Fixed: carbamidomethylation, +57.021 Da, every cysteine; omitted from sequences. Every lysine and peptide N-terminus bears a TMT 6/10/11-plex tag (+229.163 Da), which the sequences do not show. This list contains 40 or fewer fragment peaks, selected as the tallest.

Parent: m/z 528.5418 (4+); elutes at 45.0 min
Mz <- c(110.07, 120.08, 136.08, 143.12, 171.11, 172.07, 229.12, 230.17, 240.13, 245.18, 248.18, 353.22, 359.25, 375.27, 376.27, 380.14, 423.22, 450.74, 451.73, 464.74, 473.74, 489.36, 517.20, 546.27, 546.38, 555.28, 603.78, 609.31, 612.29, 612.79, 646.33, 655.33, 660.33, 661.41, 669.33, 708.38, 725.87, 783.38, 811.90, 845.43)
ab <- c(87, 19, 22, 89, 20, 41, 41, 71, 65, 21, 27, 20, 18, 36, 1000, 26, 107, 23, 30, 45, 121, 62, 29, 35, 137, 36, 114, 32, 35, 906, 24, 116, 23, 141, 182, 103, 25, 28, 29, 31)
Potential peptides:
- DTYVHTYDILDGIK	99%
Formula: C91[13C]8H153N19[15N]2O29; Monoisotopic mass: 2110.1352 Da; Precursor error: +1.4 ppm; Bond coverage: 11 of 13; Taxon: Oceanidesulfovibrio marinus
Annotated peaks: [(110.07, "immonium H"), (136.08, "immonium Y"), (143.12, "GI-28 internal"), (171.11, "GI internal"), (229.12, "DI internal"), (230.17, "cleaved tag"), (245.18, "y2^2"), (359.25, "y1-17"), (376.27, "y1"), (380.14, "TYD internal"), (423.22, "b5^2"), (464.74, "b6-18^2"), (473.74, "b6^2"), (489.36, "y2"), (517.20, "HTYD internal"), (546.27, "b7-18^2"), (546.38, "y3"), (555.28, "b7^2"), (603.78, "b8-18^2"), (609.31, "b3"), (612.79, "b8^2"), (660.33, "b9-18^2"), (661.41, "y4"), (669.33, "b9^2"), (708.38, "b4"), (725.87, "b10^2"), (783.38, "b11^2"), (811.90, "b12^2"), (845.43, "b5")]

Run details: The biological material was derived from Oceanidesulfovibrio marinus. Recorded for this sample: run type: fraction series; strain: CS1; material: cells. Proteolysis was carried out with trypsin. Note that the data were acquired on Q Exactive Plus with HCD fragmentation.